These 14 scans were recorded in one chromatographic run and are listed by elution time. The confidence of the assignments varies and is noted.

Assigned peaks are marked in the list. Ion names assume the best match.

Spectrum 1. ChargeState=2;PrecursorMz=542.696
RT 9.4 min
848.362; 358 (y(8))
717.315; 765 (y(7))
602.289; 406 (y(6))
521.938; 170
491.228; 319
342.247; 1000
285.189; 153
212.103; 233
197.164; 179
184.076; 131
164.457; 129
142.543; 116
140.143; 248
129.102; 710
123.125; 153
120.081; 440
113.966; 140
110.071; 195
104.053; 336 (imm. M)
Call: C[+45.9877]SMDDSAGPR 90%
Bond coverage: 3 of 9
Source protein: Pulmonary surfactant-associated protein B (SFTPB, P07988)
Measured neutral mass: 1083.377 Da

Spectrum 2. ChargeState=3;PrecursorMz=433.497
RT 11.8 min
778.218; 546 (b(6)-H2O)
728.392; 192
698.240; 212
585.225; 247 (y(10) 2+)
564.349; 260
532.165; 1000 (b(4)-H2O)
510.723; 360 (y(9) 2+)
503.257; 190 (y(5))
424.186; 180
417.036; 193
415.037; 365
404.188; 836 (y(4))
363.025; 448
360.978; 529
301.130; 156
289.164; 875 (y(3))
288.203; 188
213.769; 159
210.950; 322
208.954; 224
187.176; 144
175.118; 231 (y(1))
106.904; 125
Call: EC[+45.9877]DRPC[+45.9877]VN[+0.9840]GGR 99%
Bond coverage: 6 of 10
Source protein: Attractin (ATRN, O75882)
Measured neutral mass: 1297.469 Da

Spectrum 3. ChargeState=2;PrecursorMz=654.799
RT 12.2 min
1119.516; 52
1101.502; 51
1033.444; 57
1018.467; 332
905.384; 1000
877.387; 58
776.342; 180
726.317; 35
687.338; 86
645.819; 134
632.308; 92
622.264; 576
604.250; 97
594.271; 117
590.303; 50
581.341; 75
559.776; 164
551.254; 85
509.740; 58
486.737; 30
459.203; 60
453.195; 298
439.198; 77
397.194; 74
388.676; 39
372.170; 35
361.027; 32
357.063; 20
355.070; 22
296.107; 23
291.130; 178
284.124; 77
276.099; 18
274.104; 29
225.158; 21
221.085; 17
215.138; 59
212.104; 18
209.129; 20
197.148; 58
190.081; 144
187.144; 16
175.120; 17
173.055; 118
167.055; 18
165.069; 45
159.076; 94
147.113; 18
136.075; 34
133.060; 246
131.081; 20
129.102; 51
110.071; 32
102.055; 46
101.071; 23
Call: unidentified
Measured neutral mass: 1307.583 Da

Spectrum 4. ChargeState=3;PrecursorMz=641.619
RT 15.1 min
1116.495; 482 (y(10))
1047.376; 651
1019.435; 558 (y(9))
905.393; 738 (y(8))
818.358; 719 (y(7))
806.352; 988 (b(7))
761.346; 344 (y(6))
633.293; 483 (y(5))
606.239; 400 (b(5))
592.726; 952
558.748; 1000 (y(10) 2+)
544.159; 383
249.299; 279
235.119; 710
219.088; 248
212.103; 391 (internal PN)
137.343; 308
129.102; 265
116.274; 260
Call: KDNC[+45.9877]VTVPNSGQEDVDR picked at isotope +1 90%
Bond coverage: 7 of 16
Source protein: Cartilage oligomeric matrix protein (COMP, P49747)
Measured neutral mass: 1921.835 Da (M+1 peak)

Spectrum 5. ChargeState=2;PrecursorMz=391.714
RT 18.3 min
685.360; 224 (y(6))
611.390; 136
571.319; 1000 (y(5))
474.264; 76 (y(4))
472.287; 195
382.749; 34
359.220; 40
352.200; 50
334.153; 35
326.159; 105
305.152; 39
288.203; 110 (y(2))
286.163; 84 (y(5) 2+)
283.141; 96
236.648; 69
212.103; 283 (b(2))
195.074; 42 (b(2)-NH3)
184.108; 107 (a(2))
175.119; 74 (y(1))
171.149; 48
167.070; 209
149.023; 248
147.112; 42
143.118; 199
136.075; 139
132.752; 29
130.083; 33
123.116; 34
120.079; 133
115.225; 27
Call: PNPGEIR 90%
Bond coverage: 5 of 6
Source protein: Complement decay-accelerating factor (CD55, P08174)
Measured neutral mass: 781.413 Da

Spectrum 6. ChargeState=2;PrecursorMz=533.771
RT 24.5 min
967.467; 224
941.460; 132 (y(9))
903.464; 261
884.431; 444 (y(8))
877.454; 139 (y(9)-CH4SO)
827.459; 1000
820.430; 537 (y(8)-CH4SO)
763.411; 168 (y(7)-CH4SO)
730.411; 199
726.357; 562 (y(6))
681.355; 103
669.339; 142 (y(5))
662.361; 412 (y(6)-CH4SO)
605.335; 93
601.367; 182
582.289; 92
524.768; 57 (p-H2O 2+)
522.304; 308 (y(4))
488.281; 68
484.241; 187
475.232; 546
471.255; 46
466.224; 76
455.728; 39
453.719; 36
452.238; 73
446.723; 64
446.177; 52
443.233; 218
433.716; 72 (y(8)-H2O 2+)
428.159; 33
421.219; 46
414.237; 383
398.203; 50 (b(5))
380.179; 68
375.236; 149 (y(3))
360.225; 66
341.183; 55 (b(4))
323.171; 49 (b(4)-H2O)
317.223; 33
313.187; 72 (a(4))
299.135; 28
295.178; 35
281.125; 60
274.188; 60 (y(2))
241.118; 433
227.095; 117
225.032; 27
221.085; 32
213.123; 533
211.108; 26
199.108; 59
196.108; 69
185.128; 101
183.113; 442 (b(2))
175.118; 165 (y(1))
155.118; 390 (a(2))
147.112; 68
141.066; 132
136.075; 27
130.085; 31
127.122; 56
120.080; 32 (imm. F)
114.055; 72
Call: [+26.0157]-VGGTGM[+15.9949]FTVR 55%
Measured neutral mass: 1065.527 Da

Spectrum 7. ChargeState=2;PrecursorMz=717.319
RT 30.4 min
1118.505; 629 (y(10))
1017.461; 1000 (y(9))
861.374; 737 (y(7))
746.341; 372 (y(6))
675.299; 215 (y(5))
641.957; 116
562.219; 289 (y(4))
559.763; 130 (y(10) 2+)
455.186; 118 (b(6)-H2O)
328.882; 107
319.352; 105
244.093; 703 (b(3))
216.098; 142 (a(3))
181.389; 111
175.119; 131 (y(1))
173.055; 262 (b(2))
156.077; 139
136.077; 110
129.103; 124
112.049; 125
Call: DGAATGVDAIC[+45.9877]THR picked at isotope +1 99%
Bond coverage: 9 of 13
Source protein: Mucin-16 (MUC16, Q8WXI7)
Measured neutral mass: 1432.623 Da (M+1 peak)

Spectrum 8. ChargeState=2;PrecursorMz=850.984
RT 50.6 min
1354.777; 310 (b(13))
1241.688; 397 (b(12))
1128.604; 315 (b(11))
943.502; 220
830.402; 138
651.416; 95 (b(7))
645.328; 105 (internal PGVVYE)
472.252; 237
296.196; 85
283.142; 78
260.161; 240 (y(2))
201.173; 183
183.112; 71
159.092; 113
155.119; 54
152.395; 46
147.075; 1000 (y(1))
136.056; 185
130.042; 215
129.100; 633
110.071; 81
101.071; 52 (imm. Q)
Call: GLKPGVVYEGQLISIQ 90%
Bond coverage: 6 of 15
Source protein: Fibronectin (FN1, P02751)
Measured neutral mass: 1699.953 Da

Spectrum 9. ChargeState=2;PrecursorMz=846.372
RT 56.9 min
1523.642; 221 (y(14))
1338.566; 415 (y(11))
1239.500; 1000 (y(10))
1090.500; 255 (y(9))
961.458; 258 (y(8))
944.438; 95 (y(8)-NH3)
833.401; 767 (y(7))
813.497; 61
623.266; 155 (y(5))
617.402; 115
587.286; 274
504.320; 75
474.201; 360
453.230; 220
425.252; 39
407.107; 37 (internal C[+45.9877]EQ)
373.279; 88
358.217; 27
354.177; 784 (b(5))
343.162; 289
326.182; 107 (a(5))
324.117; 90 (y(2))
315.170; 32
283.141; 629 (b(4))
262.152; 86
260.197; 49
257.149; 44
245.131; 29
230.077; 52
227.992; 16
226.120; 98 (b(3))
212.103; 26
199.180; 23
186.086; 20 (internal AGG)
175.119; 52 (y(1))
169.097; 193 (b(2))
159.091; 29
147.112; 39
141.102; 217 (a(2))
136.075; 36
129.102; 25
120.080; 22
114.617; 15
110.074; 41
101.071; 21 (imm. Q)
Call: [+26.0157]-AAGGAVC[+45.9877]EQPLGLEC[+45.9877]R 90%
Bond coverage: 11 of 15
Source protein: Mucin-5B (MUC5B, Q9HC84)
Measured neutral mass: 1690.729 Da

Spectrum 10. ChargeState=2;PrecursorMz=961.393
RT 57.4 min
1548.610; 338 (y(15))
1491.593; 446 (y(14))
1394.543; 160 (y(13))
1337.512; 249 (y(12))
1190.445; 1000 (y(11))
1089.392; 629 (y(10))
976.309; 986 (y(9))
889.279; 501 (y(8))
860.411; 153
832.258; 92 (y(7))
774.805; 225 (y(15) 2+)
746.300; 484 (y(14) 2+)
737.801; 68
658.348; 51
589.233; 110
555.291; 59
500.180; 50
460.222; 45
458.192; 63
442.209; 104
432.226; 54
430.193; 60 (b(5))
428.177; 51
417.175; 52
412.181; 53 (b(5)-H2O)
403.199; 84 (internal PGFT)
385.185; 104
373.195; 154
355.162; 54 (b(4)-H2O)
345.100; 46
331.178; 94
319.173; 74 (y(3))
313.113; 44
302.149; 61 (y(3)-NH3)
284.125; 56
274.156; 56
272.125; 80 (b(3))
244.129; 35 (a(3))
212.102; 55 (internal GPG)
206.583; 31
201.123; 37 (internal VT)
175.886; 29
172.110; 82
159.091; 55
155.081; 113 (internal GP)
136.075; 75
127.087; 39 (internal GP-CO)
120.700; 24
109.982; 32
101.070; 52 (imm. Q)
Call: DGVTGPGFTLSGSC[+45.9877]C[+45.9877]QGSR picked at isotope +1 99%
Bond coverage: 11 of 18
Source protein: Ly6/PLAUR domain-containing protein 3 (LYPD3, O95274)
Measured neutral mass: 1920.771 Da (M+1 peak)

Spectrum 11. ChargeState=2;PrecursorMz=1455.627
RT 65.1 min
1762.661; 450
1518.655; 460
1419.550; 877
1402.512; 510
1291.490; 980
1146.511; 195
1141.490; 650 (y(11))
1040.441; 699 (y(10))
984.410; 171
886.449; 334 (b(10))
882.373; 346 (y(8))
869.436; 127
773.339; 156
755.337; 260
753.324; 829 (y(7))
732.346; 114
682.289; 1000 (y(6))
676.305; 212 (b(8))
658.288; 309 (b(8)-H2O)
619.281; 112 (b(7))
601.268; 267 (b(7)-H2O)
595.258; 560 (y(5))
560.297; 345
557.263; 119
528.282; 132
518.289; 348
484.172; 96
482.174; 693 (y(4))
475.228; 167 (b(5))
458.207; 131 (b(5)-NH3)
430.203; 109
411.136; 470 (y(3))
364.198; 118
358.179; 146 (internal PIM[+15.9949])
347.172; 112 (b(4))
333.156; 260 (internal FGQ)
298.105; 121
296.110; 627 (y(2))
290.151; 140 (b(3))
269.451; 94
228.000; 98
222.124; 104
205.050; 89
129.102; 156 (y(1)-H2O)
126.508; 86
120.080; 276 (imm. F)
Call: AAFGQGSGPIM[+15.9949]LDEVQC[+45.9877]TGTEASLADC[+45.9877]K picked at isotope +3 65%; alternatively AAFGQGSGPIM[+15.9949]LDEVQ[+0.9840]C[+45.9877]TGTEASLADC[+45.9877]K picked at isotope +2 35%
Source protein: Galectin-3-binding protein (LGALS3BP, Q08380)
Measured neutral mass: 2909.239 Da (M+3 peak)

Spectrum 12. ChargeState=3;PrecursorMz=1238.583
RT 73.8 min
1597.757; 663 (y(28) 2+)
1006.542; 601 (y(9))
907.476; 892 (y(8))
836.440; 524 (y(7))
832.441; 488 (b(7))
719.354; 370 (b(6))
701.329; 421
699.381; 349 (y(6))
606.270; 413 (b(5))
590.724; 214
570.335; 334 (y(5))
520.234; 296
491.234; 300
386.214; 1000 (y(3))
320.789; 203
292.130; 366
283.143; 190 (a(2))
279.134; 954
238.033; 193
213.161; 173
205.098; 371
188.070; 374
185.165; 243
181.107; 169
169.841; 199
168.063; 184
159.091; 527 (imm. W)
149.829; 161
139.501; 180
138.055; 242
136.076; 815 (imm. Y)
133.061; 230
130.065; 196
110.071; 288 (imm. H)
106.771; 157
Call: YFAHSILTVSEEEWNTGETYTC[+45.9877]VVAHEALPNR picked at isotope +1 90%
Bond coverage: 10 of 31
Source protein: Immunoglobulin heavy constant mu (IGHM, P01871)
Measured neutral mass: 3712.727 Da (M+1 peak)

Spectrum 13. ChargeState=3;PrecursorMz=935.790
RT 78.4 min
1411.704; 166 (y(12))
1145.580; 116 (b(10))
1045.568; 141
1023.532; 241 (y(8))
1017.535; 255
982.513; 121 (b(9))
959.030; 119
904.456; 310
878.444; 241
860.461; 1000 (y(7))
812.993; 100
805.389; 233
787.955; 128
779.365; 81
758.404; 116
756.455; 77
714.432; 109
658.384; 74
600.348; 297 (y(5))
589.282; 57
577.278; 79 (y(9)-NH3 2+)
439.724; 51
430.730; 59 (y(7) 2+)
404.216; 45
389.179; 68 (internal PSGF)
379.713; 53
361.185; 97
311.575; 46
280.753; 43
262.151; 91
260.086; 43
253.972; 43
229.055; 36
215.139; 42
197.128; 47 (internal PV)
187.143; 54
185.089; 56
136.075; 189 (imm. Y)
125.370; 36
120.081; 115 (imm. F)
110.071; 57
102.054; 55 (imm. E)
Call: LLQEGQALEYVC[+45.9877]PSGFYPYPVQTR picked at isotope +1 90%
Bond coverage: 6 of 23
Source protein: Complement factor B (CFB, P00751)
Measured neutral mass: 2804.348 Da (M+1 peak)

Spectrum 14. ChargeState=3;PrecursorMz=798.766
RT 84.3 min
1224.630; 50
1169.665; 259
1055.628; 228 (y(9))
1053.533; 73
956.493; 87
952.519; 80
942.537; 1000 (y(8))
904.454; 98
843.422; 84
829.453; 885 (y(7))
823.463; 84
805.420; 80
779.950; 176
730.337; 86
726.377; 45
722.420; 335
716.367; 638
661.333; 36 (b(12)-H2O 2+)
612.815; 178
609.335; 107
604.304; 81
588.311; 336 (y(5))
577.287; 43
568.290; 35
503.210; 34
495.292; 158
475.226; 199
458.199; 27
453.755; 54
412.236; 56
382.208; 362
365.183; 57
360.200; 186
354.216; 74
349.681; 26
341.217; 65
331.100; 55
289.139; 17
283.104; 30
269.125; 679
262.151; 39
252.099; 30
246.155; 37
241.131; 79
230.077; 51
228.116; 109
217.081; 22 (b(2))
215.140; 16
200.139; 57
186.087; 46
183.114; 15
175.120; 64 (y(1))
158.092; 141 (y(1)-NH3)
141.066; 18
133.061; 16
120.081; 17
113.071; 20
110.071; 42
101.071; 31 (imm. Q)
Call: TDVEDLTPN[+0.9840]PKKLLQIGNELR 50%; alternatively TDVEDLTPNPKKLLQIGNELR picked at isotope +1 10%
Measured neutral mass: 2393.276 Da

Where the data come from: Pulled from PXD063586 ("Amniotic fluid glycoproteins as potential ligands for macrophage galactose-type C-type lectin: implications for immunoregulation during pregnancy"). Sample from Homo sapiens. Recorded for this sample: material: amniotic fluid. Protein digestion was performed with trypsin. These spectra were measured on Orbitrap Exploris 480.